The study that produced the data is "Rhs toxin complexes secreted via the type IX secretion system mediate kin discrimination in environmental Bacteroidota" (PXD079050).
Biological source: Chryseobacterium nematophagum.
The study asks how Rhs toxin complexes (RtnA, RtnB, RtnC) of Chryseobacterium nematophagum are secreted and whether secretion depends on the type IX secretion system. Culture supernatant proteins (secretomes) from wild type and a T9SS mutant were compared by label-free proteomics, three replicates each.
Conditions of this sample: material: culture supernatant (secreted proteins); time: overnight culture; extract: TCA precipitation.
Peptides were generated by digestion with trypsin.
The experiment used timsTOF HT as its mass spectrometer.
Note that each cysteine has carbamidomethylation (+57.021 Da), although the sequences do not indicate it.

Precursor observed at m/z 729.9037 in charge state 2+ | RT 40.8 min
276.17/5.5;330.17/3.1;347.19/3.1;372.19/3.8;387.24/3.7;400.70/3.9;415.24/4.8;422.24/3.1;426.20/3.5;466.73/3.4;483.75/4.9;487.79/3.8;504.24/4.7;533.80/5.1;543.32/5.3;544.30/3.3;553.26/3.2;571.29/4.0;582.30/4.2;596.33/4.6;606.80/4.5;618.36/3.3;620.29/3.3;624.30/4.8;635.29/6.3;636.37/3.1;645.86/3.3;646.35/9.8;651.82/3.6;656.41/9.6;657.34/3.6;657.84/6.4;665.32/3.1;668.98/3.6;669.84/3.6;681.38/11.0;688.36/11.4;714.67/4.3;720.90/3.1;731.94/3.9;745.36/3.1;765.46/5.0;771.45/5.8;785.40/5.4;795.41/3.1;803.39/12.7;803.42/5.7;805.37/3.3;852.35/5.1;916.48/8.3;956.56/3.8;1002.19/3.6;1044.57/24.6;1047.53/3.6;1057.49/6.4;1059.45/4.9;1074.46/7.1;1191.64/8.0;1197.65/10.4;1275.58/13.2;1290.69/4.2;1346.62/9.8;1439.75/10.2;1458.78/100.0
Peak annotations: 504.24 (y4), 688.36 (y6 +AL), 803.39 (y7 +D), 916.48 (y8 +I), 1044.57 (y9 +K), 1191.64 (y10 +F), 596.33 (y10++), 1290.69 (y11 +V), 645.86 (y11++), 681.38 (y12++ +A), 415.24 (b4), 543.32 (b5 +K), 656.41 (b6 +I), 771.45 (b7 +D), 372.19 (y3-H2O), 387.24 (a4), 720.90 (p-H2O++)
Shortlist:
  PAVFKIDALNENK, 99%
Modified residues: none
Elemental formula: C66H107N17O20
Error: +3.4 ppm
Share of listed intensity explained: 28%
Bond coverage: 8 of 12
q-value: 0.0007
Protein match: Beta-lactoglobulin (LGB, P02754)
Protein positions: 95-107
Protein's organism: Bos taurus
Measured neutral mass: 1457.793 Da